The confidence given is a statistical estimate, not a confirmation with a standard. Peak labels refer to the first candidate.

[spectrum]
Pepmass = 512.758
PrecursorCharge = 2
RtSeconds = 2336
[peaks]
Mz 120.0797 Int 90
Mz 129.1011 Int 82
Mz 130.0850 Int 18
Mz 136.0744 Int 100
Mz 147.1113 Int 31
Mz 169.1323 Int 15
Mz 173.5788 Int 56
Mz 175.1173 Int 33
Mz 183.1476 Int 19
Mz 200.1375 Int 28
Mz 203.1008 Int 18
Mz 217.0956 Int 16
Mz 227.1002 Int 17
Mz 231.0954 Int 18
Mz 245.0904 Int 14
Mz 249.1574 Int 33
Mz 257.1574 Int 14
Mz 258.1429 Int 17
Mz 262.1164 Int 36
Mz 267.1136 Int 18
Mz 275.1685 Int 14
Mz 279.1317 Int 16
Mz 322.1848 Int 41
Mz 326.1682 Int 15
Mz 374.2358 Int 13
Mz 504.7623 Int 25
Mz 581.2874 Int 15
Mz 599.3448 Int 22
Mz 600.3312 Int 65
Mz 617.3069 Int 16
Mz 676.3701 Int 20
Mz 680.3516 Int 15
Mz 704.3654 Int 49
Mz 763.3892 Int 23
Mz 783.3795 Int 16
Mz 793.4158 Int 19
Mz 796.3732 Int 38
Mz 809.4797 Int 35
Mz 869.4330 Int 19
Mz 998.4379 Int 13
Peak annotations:
m/z 147.11: y1 +K
m/z 275.17: y2 +Q
m/z 374.24: y3 +V
m/z 600.33: y5 +PE
m/z 763.39: y6 +Y
m/z 262.12: b2 +FN
m/z 129.10: y1-H2O
m/z 130.09: y1-NH3
m/z 257.16: y2-H2O
m/z 258.14: y2-NH3
m/z 245.09: b2-NH3
m/z 326.17: int PEV
m/z 120.08: imm. F
m/z 136.07: imm. Y
Top candidate: FNYPEVQK (99%)
Modified residues: none; Bonds covered: 5 of 7; Precursor neutral mass: 1023.501 Da

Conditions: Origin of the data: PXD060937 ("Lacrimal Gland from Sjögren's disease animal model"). This one is from Mus musculus. The sample: material: lacrimal gland; strain: NOR/LtJ (NOD-derived); health: Sjögren's disease model (dry eye); time: 38 weeks of age; extract: urea lysate, S-Trap tryptic digest. Digestion protease: trypsin. Instrument = Orbitrap Fusion ETD; fragmentation = HCD.